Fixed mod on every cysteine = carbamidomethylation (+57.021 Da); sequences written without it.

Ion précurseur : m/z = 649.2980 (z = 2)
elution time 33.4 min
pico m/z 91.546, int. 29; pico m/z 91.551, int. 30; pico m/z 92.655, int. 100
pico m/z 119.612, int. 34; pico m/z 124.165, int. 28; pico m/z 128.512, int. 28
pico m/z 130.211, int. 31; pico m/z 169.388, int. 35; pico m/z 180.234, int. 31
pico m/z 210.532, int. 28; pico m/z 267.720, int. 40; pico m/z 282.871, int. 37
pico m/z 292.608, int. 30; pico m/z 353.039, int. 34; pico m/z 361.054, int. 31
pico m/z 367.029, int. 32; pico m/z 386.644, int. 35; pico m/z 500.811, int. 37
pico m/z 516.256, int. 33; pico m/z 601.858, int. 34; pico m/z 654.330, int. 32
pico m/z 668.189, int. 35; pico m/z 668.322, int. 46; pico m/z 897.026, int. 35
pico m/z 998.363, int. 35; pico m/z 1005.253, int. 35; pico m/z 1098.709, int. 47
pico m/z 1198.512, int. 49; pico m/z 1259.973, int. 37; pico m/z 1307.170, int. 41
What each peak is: {"668.32": "y6+", "1198.51": "y12+"}
Hits:
1. VGGDSDVTFEGSK - low
Measured neutral mass: 1296.581 Da

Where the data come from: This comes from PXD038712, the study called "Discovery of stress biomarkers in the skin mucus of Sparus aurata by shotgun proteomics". The sample derives from Sparus aurata. Recorded for this sample: material: skin mucus; treatment: hypoxia. enzyme=trypsin. Instrument used: Q Exactive.